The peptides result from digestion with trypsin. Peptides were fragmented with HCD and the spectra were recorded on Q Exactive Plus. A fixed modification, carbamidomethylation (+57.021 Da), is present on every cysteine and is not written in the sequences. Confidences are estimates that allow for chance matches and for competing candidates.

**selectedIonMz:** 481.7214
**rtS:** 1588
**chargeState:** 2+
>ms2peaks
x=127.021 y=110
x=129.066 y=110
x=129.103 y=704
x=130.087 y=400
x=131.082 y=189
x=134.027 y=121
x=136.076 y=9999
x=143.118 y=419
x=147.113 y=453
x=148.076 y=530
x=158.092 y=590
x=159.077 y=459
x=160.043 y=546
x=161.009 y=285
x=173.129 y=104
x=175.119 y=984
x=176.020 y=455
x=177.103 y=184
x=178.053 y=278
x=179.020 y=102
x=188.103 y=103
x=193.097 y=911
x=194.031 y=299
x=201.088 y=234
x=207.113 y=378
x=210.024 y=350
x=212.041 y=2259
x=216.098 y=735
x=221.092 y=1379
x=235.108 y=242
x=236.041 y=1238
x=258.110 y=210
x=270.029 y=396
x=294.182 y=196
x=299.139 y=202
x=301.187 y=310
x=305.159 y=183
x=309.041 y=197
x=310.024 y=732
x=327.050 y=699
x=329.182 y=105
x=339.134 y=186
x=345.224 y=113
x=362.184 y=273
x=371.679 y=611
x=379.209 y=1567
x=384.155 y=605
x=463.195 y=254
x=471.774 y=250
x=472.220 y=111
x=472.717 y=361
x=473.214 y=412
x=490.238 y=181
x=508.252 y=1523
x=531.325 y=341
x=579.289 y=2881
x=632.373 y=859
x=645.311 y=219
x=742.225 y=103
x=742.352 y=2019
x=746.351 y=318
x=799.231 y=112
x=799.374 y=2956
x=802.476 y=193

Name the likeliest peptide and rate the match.
YGYAEGFR, probability 0.99

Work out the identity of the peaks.
  136.076 immonium Y
  158.092 y1-NH3+
  175.119 y1+
  193.097 a2+
  201.088 internal AE
  207.113 internal YA-CO
  221.092 b2+
  235.108 internal YA
  258.110 internal AEG
  305.159 y2-NH3+
  362.184 y3-NH3+
  371.679 y6++
  379.209 y3+
  384.155 b3+
  472.717 precursor-H2O++
  473.214 precursor-NH3++
  490.238 y4-H2O+
  508.252 y4+
  579.289 y5+
  742.352 y6+
  799.374 y7+

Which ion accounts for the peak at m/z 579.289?
The peak at m/z 579.289 belongs to y5+, i.e. the last 5 residues (AEGFR), charge 1+.

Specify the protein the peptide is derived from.
Small COPII coat GTPase SAR1A (sarA, Q559R0), residues 175 to 182.

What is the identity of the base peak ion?
At m/z 136.076 the ion is immonium Y, which denotes the immonium ion of tyrosine.

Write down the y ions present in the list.
y1, y3, y4, y5, y6 and y7.